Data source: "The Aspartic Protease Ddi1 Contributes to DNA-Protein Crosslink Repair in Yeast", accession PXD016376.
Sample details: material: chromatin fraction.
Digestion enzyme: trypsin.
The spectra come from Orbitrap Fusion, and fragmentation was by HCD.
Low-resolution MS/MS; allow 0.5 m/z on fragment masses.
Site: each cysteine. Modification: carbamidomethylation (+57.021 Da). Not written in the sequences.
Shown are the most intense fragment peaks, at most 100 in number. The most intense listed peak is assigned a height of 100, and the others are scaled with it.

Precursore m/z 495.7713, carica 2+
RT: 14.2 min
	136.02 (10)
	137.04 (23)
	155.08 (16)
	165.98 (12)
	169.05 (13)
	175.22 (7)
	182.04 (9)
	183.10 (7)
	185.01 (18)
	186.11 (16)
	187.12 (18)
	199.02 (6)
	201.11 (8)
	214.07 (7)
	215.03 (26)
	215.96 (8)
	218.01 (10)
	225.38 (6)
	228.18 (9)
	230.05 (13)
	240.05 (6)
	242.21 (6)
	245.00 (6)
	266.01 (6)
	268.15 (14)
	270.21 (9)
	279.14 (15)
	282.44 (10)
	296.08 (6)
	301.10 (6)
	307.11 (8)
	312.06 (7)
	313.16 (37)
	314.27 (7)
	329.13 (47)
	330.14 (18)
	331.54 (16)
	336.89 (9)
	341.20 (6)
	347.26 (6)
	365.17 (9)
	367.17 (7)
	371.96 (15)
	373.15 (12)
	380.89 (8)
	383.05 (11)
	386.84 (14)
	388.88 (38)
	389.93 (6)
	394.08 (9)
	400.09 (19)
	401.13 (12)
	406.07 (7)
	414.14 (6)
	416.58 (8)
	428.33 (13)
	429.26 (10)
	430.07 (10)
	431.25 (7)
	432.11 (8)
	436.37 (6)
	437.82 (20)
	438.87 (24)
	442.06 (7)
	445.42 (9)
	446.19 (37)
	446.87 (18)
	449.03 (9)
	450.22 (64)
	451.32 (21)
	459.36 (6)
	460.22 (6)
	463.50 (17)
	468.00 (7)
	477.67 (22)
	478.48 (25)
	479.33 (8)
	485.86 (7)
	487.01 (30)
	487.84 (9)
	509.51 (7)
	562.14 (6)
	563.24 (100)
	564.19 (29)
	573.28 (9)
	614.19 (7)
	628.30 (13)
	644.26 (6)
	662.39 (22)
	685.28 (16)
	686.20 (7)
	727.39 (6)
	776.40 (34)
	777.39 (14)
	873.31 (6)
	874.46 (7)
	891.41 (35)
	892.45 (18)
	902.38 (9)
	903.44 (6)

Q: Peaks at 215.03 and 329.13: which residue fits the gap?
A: Gap 114.10: asparagine (N), residue mass 114.04.

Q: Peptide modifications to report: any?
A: Yes - a heavy SILAC label on R8.

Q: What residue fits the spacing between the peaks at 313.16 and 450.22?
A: gap=137.06; residue=histidine (H); residue mass=137.06

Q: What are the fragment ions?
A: y1 (185.01); a2 (187.12); b2 (215.03); y2-NH3 (296.08); a3 (301.10); b3-NH3 (312.06); y2 (313.16); b3 (329.13); y6²⁺ (388.88); y3-H2O (432.11); y7²⁺ (446.19); y3 (450.22); y3+i (451.32); parent-H2O²⁺ (487.01); y4 (563.24); y4+i (564.19); y5 (662.39); y6 (776.40); y6+i (777.39); y7-NH3 (874.46); y7 (891.41); y7+i (892.45)

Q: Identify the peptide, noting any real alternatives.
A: VDNVLHQR[+10.0083]
Match confidence: firm, 99%
Competing matches: none found

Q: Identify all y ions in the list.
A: y1, y2, y3, y4, y5, y6 and y7.

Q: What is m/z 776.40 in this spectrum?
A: The m/z 776.40 peak is y6, meaning the last 6 residues (NVLHQR), charge 1+.

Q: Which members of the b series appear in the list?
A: b2 and b3.